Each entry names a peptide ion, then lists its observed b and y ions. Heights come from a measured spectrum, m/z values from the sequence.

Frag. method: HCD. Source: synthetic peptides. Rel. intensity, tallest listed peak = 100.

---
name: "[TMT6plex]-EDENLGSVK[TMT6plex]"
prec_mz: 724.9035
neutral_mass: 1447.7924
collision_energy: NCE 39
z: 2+
MZ: [359.213,376.276,474.240,475.344,562.376,603.282,619.398,717.325,732.482,830.409,846.525,887.431,974.463,975.567,1073.531,1090.594]
abundance: [41,100,83,23,17,23,41,38,14,17,10,13,17,10,8,8]
assignment: ["b1","y1","b2","y2","y3","b3","y4","b4","y5","b5","y6","b6","b7","y7","b8","y8"]

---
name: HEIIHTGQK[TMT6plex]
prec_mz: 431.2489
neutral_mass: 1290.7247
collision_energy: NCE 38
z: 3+
MZ: [267.109,315.672,366.195,376.276,380.193,400.235,493.277,504.334,561.356,662.403]
abundance: [72,25,10,78,72,17,59,37,100,64]
assignment: ["b2","b5²⁺","b6²⁺","y1","b3","y5²⁺","b4","y2","y3","y4"]

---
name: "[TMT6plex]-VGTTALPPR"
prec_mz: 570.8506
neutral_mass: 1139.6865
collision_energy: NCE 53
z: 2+
MZ: [175.119,272.172,277.176,329.239,369.224,386.260,482.309,487.308,553.346,588.355,654.393,659.393,755.441,772.477,812.462]
abundance: [100,31,3,50,61,30,9,56,5,97,2,56,2,5,5]
assignment: ["y1","y2","y5²⁺","b1","y3","b2","y4","b3","y5","b4","y6","b5","y7","b6","y8"]

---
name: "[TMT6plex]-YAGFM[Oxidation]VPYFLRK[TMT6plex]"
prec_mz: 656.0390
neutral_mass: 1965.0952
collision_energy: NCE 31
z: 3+
MZ: [376.276,393.234,526.826,668.361,787.442,815.396,914.464,1052.645]
abundance: [50,50,50,50,100,50,50,50]
assignment: ["y1","b1","y6²⁺","b4","y11²⁺","b5","b6","y6"]

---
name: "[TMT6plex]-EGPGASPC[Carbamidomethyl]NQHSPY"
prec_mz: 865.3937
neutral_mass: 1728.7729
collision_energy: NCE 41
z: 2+
MZ: [279.134,359.213,366.166,416.234,503.225,513.287,570.308,609.254,641.346,682.814,726.330,728.378,985.461,1099.504,1227.562]
abundance: [38,37,7,26,2,4,24,5,60,2,2,100,11,16,12]
assignment: ["y2","b1","y3","b2","y4","b3","b4","y11²⁺","b5","b11²⁺","b12²⁺","b6","b8","b9","b10"]

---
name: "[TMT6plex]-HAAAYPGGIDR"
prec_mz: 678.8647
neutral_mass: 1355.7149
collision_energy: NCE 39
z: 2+
MZ: [175.119,290.146,367.229,438.266,449.243,460.251,477.753,509.303,517.273,580.340,614.326,743.404,777.389,848.426,919.463,954.500,990.500,1182.610]
abundance: [100,6,87,55,4,7,4,51,4,76,44,66,16,28,55,12,94,17]
assignment: ["y1","y2","b1","b2","b7²⁺","y4","b8²⁺","b3","y5","b4","y6","b5","y7","y8","y9","b8","y10","b10"]

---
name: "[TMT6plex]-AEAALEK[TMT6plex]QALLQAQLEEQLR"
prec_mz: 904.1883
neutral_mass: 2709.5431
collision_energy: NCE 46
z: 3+
MZ: [175.119,288.203,301.207,416.262,430.250,501.287,545.304,572.324,586.358,650.387,674.347,685.408,685.906,742.448,787.431,798.990,814.451,863.019,915.489,986.527,1114.585,1227.669,1340.753,1411.790]
abundance: [90,11,65,35,100,91,42,100,39,74,8,46,74,39,13,17,36,11,5,15,12,14,5,7]
assignment: ["y1","y2","b1","y3","b2","b3","y4","b4","b7²⁺","b8²⁺","y5","b5","b9²⁺","b10²⁺","y6","b11²⁺","b6","b12²⁺","y7","y8","y9","y10","y11","y12"]

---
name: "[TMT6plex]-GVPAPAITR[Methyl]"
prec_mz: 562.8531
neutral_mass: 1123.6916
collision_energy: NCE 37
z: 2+
MZ: [189.135,286.182,287.192,290.182,370.227,386.260,403.266,474.303,483.313,554.350,571.356,642.393,651.403,722.440,739.446,835.524,838.515,936.572]
abundance: [68,6,68,5,1,100,2,2,3,62,14,5,2,40,84,14,6,6]
assignment: ["y1","y5²⁺","b1","y2","y7²⁺","b2","y3","y4","b3","b4","y5","y6","b5","b6","y7","b7","y8","b8"]

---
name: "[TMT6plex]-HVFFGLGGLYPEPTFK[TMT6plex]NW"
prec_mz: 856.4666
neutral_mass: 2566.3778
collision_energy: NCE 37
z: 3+
MZ: [205.097,307.187,319.140,367.229,380.721,409.232,465.774,466.298,494.284,511.287,522.795,613.366,624.335,676.398,705.866,760.434,817.456,823.466,924.514,930.540,987.561,1021.567,1044.583,1150.609,1157.667,1247.662,1320.730]
abundance: [2,11,4,47,14,100,26,60,67,36,52,47,5,27,3,28,62,21,10,23,10,71,62,6,28,40,4]
assignment: ["y1","b3²⁺","y2","b1","b4²⁺","b5²⁺","b6²⁺","b2","b7²⁺","y6²⁺","b8²⁺","b3","y8²⁺","y3","y9²⁺","b4","b5","y4","y5","b6","b7","y6","b8","y7","b9","y8","b10"]

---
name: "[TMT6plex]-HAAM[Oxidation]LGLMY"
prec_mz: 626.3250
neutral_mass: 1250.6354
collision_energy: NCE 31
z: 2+
MZ: [182.081,313.122,328.673,367.229,385.215,413.726,438.266,470.268,509.303,656.339,769.423,826.444,939.528,1070.569]
abundance: [6,12,33,3,16,100,5,9,10,8,5,35,23,2]
assignment: ["y1","y2","b4²⁺","b1","b5²⁺","b6²⁺","b2","b7²⁺","b3","b4","b5","b6","b7","b8"]

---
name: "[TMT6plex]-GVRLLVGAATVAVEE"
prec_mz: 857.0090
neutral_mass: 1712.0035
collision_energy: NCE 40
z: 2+
MZ: [148.060,277.103,386.260,462.813,498.332,533.850,542.361,584.374,633.908,655.445,669.427,768.529,995.656,1066.693,1167.741,1266.810,1337.847]
abundance: [8,3,2,4,17,34,4,100,36,4,38,4,5,6,12,4,4]
assignment: ["y1","y2","b2","b7²⁺","b8²⁺","b9²⁺","b3","b10²⁺","b11²⁺","b4","b12²⁺","b5","b8","b9","b10","b11","b12"]